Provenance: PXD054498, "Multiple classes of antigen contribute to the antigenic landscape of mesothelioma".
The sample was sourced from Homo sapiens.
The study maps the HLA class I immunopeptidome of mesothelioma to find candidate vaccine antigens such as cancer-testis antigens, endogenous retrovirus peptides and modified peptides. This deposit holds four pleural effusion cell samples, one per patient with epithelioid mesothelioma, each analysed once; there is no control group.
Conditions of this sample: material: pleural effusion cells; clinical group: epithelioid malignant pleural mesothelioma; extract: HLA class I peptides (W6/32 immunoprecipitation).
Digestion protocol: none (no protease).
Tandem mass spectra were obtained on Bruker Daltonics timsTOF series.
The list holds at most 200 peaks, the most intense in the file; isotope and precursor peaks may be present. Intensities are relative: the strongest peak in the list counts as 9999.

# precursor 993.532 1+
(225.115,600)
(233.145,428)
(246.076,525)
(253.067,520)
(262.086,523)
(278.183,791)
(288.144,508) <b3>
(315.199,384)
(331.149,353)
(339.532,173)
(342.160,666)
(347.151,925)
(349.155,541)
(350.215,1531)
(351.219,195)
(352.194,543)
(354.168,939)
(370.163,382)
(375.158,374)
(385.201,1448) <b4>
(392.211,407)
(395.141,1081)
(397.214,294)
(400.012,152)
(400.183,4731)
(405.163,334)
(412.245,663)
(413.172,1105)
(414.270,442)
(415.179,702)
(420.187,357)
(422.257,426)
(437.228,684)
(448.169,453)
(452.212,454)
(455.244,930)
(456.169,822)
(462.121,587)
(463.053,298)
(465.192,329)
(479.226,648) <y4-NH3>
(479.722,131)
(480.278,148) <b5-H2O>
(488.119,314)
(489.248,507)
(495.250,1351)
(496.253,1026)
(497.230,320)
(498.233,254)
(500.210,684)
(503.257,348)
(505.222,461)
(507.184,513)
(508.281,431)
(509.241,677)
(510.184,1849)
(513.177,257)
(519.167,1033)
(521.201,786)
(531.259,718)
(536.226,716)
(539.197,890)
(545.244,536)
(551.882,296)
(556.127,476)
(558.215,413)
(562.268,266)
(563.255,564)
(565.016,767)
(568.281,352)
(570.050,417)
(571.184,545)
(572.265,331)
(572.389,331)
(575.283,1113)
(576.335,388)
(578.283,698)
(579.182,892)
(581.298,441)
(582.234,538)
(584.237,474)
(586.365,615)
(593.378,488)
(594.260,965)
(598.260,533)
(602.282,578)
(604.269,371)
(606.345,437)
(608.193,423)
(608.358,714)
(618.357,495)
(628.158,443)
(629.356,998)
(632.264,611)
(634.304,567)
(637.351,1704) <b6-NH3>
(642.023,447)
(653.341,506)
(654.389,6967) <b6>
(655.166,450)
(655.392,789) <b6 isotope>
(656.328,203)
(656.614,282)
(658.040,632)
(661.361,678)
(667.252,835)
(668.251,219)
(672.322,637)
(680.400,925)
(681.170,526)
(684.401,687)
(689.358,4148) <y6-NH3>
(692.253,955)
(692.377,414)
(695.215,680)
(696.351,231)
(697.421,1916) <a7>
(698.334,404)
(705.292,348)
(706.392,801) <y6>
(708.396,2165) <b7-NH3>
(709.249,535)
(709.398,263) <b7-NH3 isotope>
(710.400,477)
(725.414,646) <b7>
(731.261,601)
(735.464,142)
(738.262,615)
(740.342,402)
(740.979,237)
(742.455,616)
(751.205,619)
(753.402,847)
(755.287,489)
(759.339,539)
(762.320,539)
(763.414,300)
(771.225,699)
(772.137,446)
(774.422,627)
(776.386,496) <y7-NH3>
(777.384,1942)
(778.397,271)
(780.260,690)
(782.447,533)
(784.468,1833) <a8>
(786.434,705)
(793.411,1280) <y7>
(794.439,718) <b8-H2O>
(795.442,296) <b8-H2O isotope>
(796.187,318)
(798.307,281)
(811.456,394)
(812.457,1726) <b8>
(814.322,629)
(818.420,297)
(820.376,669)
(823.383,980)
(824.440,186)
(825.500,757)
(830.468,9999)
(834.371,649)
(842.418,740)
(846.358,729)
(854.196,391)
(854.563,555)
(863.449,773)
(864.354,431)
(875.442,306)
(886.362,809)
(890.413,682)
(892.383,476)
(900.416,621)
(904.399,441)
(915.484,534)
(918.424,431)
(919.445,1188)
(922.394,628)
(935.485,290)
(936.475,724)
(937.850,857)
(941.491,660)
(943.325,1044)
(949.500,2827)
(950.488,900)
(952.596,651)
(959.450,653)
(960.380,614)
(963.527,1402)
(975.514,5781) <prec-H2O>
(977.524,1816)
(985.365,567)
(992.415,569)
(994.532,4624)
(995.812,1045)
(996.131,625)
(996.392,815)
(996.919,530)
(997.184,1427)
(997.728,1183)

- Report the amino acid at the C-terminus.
  Tyrosine, written Y.

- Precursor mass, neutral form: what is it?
  992.525 Da, which is the difference m/z − 1.00728 multiplied by 1.

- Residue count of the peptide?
  Length: 9 residues.

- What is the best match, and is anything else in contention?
  VTSPIRASY
Confidence: very strong, 99%